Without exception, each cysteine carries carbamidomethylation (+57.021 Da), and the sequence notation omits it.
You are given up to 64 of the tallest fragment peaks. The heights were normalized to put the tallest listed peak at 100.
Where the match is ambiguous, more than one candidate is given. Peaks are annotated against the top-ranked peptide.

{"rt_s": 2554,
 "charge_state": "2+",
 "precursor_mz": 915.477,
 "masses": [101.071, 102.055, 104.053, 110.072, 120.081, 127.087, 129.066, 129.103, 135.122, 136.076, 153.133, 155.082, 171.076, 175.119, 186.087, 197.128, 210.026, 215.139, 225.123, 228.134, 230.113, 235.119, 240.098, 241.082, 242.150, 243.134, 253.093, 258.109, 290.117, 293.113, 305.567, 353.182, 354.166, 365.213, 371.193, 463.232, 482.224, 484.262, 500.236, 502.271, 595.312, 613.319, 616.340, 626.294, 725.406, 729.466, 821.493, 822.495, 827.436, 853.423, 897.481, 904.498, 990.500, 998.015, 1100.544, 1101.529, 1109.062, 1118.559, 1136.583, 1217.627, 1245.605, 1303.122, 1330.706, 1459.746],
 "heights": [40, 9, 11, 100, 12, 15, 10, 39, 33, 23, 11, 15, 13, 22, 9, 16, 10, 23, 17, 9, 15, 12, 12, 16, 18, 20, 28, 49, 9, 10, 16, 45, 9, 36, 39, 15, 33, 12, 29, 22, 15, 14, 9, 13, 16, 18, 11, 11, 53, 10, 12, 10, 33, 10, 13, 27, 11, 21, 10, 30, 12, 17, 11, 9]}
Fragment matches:
imm Q	101.07
a1	102.06
imm H	110.07
y1-H2O	135.12
imm Y	136.08
y1	153.13
internal-PV	197.13
a2	215.14
b2-H2O	225.12
internal-VQ	228.13
internal-QE-CO	230.11
internal-HP	235.12
internal-QE-H2O	240.10
internal-LQ	242.15
b2	243.13
internal-QE	258.11
b3-H2O	353.18
b3-NH3	354.17
y3	365.21
b3	371.19
internal-PVEH	463.23
b4-H2O	482.22
y4-H2O	484.26
b4	500.24
y4	502.27
b5-H2O	595.31
b5	613.32
y7	827.44
y8	990.50
y9-NH3	1101.53
y9	1118.56
y10	1217.63
y11	1330.71
y12	1459.75
Proposed sequence: ELQELVQYPVEHPDK[Label:13C(6)]
Probability correct: 0.99
Alternatives: nothing close
Molecular formula: C76[13C]6H126N20O27
Calculated mass: 1828.9303 Da
Protein: Transitional endoplasmic reticulum ATPase (Vcp, Q01853)
Location: 488-502
Residues the ladder does not order: E1-L2, P9-E11, P13-D14

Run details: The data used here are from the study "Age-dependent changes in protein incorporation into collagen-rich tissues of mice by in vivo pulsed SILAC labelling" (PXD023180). The biological source of the sample is Mus musculus. Sample details: treatment: pulsed SILAC heavy lysine diet. Digestion: trypsin. Fragmentation was carried out by HCD.